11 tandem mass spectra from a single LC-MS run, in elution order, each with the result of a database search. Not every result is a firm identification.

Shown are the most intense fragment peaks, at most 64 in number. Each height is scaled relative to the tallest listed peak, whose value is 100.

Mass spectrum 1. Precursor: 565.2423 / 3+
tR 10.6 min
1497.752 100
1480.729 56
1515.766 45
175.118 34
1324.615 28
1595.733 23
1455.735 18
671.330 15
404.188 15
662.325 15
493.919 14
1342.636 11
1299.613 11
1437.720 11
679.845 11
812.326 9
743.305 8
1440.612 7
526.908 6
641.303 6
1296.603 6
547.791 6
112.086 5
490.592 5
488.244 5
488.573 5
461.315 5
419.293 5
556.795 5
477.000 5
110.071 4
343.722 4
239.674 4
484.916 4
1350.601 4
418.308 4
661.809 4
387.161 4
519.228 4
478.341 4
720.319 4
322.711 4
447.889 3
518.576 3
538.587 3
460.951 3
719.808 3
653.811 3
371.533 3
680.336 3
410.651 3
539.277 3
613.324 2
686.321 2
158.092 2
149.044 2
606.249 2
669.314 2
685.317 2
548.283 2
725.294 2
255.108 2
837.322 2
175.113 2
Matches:
1. (tmtpro)-RS(ph)RS(ph)HSDNDR	98%
Calculated monoisotopic mass: 1692.7055 Da
Matched intensity: 16%
Backbone bonds with an ion: 5 of 9
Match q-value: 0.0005
Residues the ladder does not order: S2-S4, S6-D7, N8-D9
Ions assigned: 175.118: y(1); 404.188: y(3); 812.326: y(7)-98; 743.305: y(6); 112.086: imm. R-17; 461.315: b(1); 110.071: imm. H; 343.722: b(3)-98^2; 387.161: y(3)-17; 158.092: y(1)-17; 606.249: y(5); 725.294: y(6)-18

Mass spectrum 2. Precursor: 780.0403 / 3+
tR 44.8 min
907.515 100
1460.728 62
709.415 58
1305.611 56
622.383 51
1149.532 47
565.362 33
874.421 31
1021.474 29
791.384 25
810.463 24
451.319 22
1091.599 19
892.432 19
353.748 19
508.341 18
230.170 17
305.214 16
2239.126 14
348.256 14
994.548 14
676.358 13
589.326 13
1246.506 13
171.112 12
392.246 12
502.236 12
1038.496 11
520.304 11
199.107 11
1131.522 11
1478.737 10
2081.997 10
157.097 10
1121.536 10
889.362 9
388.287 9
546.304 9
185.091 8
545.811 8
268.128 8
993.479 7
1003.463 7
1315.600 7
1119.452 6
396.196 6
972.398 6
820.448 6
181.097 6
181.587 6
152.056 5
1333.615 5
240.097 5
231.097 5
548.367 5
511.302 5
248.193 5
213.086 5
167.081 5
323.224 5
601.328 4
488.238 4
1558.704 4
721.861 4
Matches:
1. (tmtpro)-SQS(ph)SDTEQPSPTSGGGK(tmtpro)	80%
2. (tmtpro)-SQSS(ph)DTEQPSPTSGGGK(tmtpro)	20%
The site of the modification is ambiguous.
Ions assigned for the first candidate: 907.515: y(7); 709.415: y(5); 622.383: y(4); 1149.532: b(8)-98; 565.362: y(3); 1021.474: b(7)-98; 791.384: b(5)-98; 810.463: y(6); 451.319: y(1); 1091.599: y(9); 892.432: b(6)-98; 508.341: y(2); 305.214: cleaved tag; 994.548: y(8); 676.358: b(4)-98; 589.326: b(3)-98; 171.112: int PT-28; 392.246: b(1); 520.304: b(2); 199.107: int PT; 157.097: int PS-28; 889.362: b(5); 546.304: y(9)^2; 185.091: int PS; 1119.452: b(7); 972.398: b(6)-18; 181.097: int PT-18; 1333.615: b(10)-98; 231.097: int TE; 213.086: int TE-18; 167.081: int PS-18; 601.328: y(10)-18^2

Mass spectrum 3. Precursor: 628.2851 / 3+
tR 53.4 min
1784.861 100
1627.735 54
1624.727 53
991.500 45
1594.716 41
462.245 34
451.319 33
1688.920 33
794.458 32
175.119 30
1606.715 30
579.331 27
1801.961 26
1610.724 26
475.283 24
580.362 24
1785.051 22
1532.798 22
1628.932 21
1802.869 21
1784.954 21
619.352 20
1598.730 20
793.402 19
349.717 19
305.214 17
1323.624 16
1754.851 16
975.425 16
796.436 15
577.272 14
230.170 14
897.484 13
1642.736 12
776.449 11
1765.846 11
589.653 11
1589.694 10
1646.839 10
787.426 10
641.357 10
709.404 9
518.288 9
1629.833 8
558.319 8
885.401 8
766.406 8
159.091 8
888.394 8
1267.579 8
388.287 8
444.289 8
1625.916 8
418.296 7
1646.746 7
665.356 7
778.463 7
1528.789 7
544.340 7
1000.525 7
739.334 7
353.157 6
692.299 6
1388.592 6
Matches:
1. (tmtpro)-GSS(ph)FQSGRDDTWR	60%
2. (tmtpro)-GS(ph)SFQSGRDDTWR	40%
The site of the modification is ambiguous.
Ions assigned for the first candidate: 462.245: y(3); 175.119: y(1); 305.214: cleaved tag; 1323.624: b(10)-98; 975.425: y(8)-17; 577.272: y(4); 518.288: b(3)-98; 159.091: imm. W; 888.394: y(7)-17; 1267.579: y(10); 665.356: b(4)-98; 692.299: y(5)

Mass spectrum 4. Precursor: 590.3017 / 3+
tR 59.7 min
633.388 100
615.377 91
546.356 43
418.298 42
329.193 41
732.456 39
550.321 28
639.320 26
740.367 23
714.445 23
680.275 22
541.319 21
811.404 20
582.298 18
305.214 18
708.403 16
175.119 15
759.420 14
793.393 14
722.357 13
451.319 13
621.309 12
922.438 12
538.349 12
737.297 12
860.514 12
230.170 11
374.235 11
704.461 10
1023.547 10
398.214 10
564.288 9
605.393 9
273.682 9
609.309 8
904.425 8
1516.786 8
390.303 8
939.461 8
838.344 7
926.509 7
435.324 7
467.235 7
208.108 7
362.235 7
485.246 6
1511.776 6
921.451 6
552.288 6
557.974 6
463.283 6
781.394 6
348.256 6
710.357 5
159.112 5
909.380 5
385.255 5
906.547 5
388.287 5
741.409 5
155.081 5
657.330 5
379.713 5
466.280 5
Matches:
1. (tmtpro)-LQSVQATGPSS(ph)PGR	98%
Calculated monoisotopic mass: 1767.8841 Da
Matched intensity: 64%
Backbone bonds with an ion: 10 of 13
Residues the ladder does not order: P9-S11, P12-G13
Ions assigned: 633.388: b(3); 615.377: b(3)-18; 546.356: b(2); 418.298: b(1); 329.193: y(3); 732.456: b(4); 639.320: y(7)-98; 740.367: y(8)-98; 714.445: b(4)-18; 680.275: y(6); 811.404: y(9)-98; 582.298: y(6)-98; 305.214: cleaved tag; 175.119: y(1); 737.297: y(7); 860.514: b(5); 704.461: a(4); 398.214: y(4)-98; 605.393: a(3); 390.303: a(1); 939.461: y(10)-98; 838.344: y(8); 485.246: y(5)-98; 909.380: y(9); 155.081: int GP

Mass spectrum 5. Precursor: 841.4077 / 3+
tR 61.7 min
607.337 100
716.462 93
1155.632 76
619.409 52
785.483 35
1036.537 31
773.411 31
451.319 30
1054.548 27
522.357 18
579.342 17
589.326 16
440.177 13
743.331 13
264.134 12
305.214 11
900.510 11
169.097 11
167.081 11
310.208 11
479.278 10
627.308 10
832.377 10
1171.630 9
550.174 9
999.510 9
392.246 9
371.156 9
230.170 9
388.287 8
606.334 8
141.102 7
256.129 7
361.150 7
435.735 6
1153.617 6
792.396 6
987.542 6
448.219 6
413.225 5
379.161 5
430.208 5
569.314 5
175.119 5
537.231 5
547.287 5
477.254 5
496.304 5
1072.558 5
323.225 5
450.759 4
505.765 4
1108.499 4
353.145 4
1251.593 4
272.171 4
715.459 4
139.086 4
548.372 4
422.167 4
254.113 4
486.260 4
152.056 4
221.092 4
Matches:
1. (tmtpro)-SSQPS(ph)PTTVPASDS(ph)PPAK(tmtpro)	98%
Calculated monoisotopic mass: 2521.2000 Da
Matched intensity: 67%
Backbone bonds with an ion: 8 of 17
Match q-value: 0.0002
Residues the ladder does not order: P4-V9, P10-S14
Ions assigned: 607.337: b(3); 716.462: y(4); 1155.632: y(9)-98; 619.409: y(3); 785.483: y(5)-98; 773.411: b(5)-98; 451.319: y(1); 522.357: y(2); 579.342: a(3); 589.326: b(3)-18; 305.214: cleaved tag; 900.510: y(6)-98; 169.097: int PA; 310.208: y(3)^2; 479.278: b(2); 627.308: y(9)^2; 1171.630: b(9)-98; 392.246: b(1); 371.156: int PASD; 141.102: int PA-28; 256.129: int PAS; 987.542: y(7)-98; 1072.558: b(8)-98; 450.759: y(6)-98^2; 1251.593: b(9)-18

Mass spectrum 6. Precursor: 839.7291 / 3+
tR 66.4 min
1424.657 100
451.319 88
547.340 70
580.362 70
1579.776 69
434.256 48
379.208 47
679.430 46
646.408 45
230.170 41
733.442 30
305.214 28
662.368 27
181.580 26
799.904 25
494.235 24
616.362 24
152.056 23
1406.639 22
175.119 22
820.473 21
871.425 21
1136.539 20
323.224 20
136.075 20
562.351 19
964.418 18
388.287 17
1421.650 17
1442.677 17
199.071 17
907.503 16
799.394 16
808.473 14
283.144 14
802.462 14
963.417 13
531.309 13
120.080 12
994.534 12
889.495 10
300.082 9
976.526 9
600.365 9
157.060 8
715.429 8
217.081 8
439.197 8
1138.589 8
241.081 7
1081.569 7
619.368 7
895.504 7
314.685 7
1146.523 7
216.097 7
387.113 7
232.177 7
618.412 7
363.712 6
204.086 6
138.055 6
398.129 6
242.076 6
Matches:
1. (tmtpro)-ELVSSSSSGSDS(ph)DSEVEK(tmtpro)	55%
2. (tmtpro)-ELVSSSSSGS(ph)DSDSEVEK(tmtpro)	40%
The site of the modification is ambiguous.
Ions assigned for the first candidate: 451.319: y(1); 547.340: b(2); 580.362: y(2); 434.256: b(1); 679.430: y(3); 646.408: b(3); 733.442: b(4); 305.214: cleaved tag; 820.473: b(5); 562.351: y(2)-18; 907.503: b(6); 808.473: y(4); 802.462: b(5)-18; 994.534: b(7); 889.495: b(6)-18; 976.526: b(7)-18; 715.429: b(4)-18; 1138.589: b(9); 1081.569: b(8); 895.504: y(5); 618.412: a(3)

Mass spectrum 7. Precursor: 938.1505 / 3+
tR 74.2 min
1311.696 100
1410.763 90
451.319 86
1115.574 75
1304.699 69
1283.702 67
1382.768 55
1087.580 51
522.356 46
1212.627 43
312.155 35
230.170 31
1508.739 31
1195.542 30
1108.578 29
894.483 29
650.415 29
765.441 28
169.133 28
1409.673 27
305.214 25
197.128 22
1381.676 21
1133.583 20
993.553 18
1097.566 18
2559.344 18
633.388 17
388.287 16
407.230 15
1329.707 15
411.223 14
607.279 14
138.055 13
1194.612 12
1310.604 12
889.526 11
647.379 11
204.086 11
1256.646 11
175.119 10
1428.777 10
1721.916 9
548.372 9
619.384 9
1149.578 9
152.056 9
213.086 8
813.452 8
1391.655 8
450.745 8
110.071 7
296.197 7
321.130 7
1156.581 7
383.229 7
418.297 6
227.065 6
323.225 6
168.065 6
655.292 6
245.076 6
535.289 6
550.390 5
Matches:
1. (tmtpro)-GREPS(ph)SSQPVVPVDVEDQAK(tmtpro)	95%
Calculated monoisotopic mass: 2811.4301 Da
Matched intensity: 69%
Backbone bonds with an ion: 12 of 19
Residues the ladder does not order: G1-E3, P4-Q8, P12-V13
Ions assigned: 1311.696: b(10)-98; 1410.763: b(11)-98; 451.319: y(1); 1115.574: b(8)-98; 1304.699: y(9); 522.356: y(2); 1212.627: b(9)-98; 312.155: int PVD; 1508.739: b(11); 1195.542: b(8)-18; 1108.578: y(7); 894.483: y(5); 650.415: y(3); 765.441: y(4); 169.133: int PV-28; 1409.673: b(10); 305.214: cleaved tag; 197.128: int PV; 1381.676: a(10); 993.553: y(6); 633.388: y(3)-17; 407.230: b(5)-98^2; 411.223: int VPVD; 607.279: b(8)^2; 1310.604: b(9); 647.379: b(3); 1721.916: b(14)-98; 619.384: a(3); 813.452: b(5)-98; 1391.655: b(10)-18; 450.745: b(6)-98^2; 296.197: int PVV; 227.065: int ED-18; 655.292: int PVDVED; 245.076: int ED

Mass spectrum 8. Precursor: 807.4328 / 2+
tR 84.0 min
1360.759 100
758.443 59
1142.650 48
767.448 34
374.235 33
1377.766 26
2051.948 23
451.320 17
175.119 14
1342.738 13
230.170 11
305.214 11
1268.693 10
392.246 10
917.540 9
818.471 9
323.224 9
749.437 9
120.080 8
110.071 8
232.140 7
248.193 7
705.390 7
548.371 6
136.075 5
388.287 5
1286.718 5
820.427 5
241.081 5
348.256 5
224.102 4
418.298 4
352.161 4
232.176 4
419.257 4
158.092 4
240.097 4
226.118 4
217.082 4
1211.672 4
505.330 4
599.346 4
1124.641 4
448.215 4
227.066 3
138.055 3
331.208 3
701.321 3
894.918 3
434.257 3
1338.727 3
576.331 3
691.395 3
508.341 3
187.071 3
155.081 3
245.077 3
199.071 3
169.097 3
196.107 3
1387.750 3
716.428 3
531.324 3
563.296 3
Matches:
1. (tmtpro)-S(ph)PQVLSSSLGVR	99%
Calculated monoisotopic mass: 1612.8510 Da
Matched intensity: 28%
Backbone bonds with an ion: 7 of 11
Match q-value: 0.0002
Residues the ladder does not order: P2-Q3, S8-L9, G10-V11
Ions assigned: 758.443: prec-98^2; 1142.650: y(11); 175.119: y(1); 305.214: cleaved tag; 917.540: y(9); 818.471: y(8); 705.390: y(7); 158.092: y(1)-17; 599.346: b(3)-98; 1124.641: y(11)-18; 331.208: y(3); 531.324: y(5)

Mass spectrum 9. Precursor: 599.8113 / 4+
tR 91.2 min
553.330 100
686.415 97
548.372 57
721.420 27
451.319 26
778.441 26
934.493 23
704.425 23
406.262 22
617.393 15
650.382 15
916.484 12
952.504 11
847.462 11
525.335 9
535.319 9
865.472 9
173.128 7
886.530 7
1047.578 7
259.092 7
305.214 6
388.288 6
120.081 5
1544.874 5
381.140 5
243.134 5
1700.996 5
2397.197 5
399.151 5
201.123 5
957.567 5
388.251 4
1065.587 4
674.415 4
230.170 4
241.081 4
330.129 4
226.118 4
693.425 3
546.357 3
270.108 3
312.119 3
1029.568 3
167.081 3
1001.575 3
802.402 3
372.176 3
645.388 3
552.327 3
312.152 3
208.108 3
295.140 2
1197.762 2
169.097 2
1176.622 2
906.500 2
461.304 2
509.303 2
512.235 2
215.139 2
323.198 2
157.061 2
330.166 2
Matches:
1. (tmtpro)-TFPAGSSLEEASLSS(ph)PK(tmtpro)	95%
Calculated monoisotopic mass: 2395.2169 Da
Matched intensity: 69%
Backbone bonds with an ion: 11 of 16
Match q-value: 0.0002
Residues the ladder does not order: E9-L13, S14-S15
Ions assigned: 553.330: b(2); 548.372: y(2); 721.420: b(4); 451.319: y(1); 778.441: b(5); 934.493: b(7)-18; 704.425: y(4)-98; 406.262: b(1); 617.393: y(3)-98; 650.382: b(3); 952.504: b(7); 847.462: b(6)-18; 525.335: a(2); 535.319: b(2)-18; 865.472: b(6); 173.128: int SL-28; 1047.578: b(8)-18; 259.092: int EE; 305.214: cleaved tag; 120.081: imm. F; 243.134: int LE; 201.123: int SL; 1065.587: b(8); 241.081: int EE-18; 330.129: int EEA; 226.118: int PAG; 693.425: a(4); 312.119: int EEA-18; 802.402: y(4); 372.176: int LEE; 169.097: int PA; 1176.622: b(9)-18; 215.139: int LE-28; 330.166: int SLE

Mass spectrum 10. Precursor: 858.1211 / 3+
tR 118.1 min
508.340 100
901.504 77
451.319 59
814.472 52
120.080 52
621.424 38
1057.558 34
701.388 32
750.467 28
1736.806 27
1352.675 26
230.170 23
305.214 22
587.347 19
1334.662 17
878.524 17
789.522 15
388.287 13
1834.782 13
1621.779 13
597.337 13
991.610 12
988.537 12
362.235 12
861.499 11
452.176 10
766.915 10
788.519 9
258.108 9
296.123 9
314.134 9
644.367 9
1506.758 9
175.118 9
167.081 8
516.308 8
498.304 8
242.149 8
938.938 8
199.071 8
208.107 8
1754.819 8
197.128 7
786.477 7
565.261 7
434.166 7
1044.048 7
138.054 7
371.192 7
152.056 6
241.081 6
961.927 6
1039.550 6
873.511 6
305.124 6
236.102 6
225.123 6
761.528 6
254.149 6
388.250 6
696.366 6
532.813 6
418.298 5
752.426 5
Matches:
1. (tmtpro)-GPGAGGLSSS(ph)PSEILQELGK(tmtpro)	80%
2. (tmtpro)-GPGAGGLSSSPS(ph)EILQELGK(tmtpro)	15%
The site of the modification is ambiguous.
Ions assigned for the first candidate: 508.340: y(2); 901.504: b(8); 451.319: y(1); 814.472: b(7); 621.424: y(3); 701.388: b(6); 750.467: y(4); 305.214: cleaved tag; 587.347: b(4); 878.524: y(5); 991.610: y(6); 988.537: b(9); 362.235: b(1); 861.499: y(5)-17; 258.108: int QE; 296.123: int PSE-18; 314.134: int PSE; 644.367: b(5); 516.308: b(3); 498.304: b(3)-18; 242.149: int LQ; 786.477: a(7); 371.192: int LQE; 873.511: a(8)

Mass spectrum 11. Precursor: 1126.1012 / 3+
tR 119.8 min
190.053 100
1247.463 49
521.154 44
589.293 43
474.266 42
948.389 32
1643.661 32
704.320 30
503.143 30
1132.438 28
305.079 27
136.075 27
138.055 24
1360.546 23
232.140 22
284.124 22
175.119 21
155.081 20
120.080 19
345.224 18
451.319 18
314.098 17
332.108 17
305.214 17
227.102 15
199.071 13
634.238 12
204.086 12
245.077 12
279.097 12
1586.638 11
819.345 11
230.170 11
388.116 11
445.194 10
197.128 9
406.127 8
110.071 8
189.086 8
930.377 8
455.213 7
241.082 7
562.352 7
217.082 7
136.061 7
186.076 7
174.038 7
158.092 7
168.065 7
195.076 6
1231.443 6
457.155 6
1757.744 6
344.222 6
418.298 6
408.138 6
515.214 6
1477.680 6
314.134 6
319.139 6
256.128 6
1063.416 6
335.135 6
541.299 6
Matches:
1. (ac)-M(ox)DTDLYDEFGNYIGPELDS(ph)DEDDDELGR	99%
Calculated monoisotopic mass: 3375.2810 Da
Matched intensity: 82%
Backbone bonds with an ion: 14 of 27
Residues the ladder does not order: Y6-S19
Ions assigned: 190.053: b(1); 1247.463: y(11)-98; 521.154: b(4); 589.293: y(5); 474.266: y(4); 948.389: y(8); 1643.661: y(15)-98; 704.320: y(6); 503.143: b(4)-18; 1132.438: y(10)-98; 305.079: b(2); 136.075: imm. Y; 1360.546: y(12)-98; 232.140: y(2); 284.124: int GPE; 175.119: y(1); 155.081: int GP; 120.080: imm. F; 345.224: y(3); 314.098: int DTD-18; 332.108: int DTD; 227.102: int PE; 199.071: int DT-18; 634.238: b(5); 245.077: int DE; 279.097: int YD; 1586.638: y(14)-98; 819.345: y(7); 388.116: b(3)-18; 445.194: int DTDL; 406.127: b(3); 189.086: int DT-28; 930.377: y(8)-18; 455.213: int PELD; 241.082: b(2)-64; 217.082: int DT; 158.092: y(1)-17; 457.155: b(4)-64; 408.138: int YDE; 319.139: int FGN; 1063.416: y(9); 335.135: int GNY

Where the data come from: Sample: Mus musculus. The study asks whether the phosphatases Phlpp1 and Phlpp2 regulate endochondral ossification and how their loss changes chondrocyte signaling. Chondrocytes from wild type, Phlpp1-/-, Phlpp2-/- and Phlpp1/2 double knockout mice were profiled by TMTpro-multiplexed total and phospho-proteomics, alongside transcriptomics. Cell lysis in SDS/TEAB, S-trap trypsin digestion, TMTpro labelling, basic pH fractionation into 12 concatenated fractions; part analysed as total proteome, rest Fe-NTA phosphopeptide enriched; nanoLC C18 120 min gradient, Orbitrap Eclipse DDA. The sample: material: chondrocytes; extract: phosphopeptide enriched (Fe-NTA); fraction: 11. The proteins underwent trypsin digestion.